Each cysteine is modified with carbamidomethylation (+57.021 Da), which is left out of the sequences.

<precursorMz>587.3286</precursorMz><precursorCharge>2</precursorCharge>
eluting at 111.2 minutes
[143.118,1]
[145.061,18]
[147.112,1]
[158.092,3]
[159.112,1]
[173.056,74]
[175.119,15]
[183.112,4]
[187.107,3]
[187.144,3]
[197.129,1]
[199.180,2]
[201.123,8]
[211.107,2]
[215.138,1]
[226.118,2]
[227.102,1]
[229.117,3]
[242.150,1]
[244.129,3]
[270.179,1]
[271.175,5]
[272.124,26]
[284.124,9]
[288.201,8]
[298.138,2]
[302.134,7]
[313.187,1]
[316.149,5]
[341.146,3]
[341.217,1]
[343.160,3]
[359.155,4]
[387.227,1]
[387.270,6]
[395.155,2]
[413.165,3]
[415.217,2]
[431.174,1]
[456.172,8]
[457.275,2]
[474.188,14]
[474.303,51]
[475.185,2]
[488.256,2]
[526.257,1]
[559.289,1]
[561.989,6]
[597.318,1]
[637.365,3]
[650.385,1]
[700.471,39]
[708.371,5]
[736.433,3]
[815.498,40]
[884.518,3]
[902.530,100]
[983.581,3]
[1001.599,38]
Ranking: {"[Carbamyl]-Q[Deamidated]VSDLISVLR": 0.99}
Modified residues: carbamylation on the N-terminus and deamidation on Q1; Molecular formula: C50H88N14O18; Monoisotopic mass: 1172.6401 Da; Precursor error: +2.2 ppm; Backbone bonds with an ion: 8 of 9; Protein match: Probable ATP-dependent RNA helicase DDX5 (DDX5, P17844); Taxon: Homo sapiens; Order not fixed by the main ion series: none
Assigned peaks: 145.061 [a1], 158.092 [y1-17], 159.112 [internal VS-28], 173.056 [b1], 175.119 [y1], 183.112 [internal IS-18], 187.107 [internal VS], 201.123 [internal IS], 229.117 [internal DL], 244.129 [a2], 271.175 [y2-17], 272.124 [b2], 284.124 [internal VSD-18], 288.201 [y2], 298.138 [internal SDL-18], 302.134 [internal VSD], 316.149 [internal SDL], 341.146 [b3-18], 359.155 [b3], 387.270 [y3], 415.217 [internal VSDL], 456.172 [b4-18], 457.275 [y4-17], 474.303 [y4], 700.471 [y6], 815.498 [y7], 884.518 [y8-18], 902.530 [y8], 983.581 [y9-18], 1001.599 [y9]

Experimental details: The sample was taken from Homo sapiens. Sample details: strain: NB4; material: cells; medium: RPMI-1640; method: label-free nanoLC-MS/MS, Q Exactive, Top10 HCD. The sample was digested using trypsin. The technique used to fragment the peptides was HCD.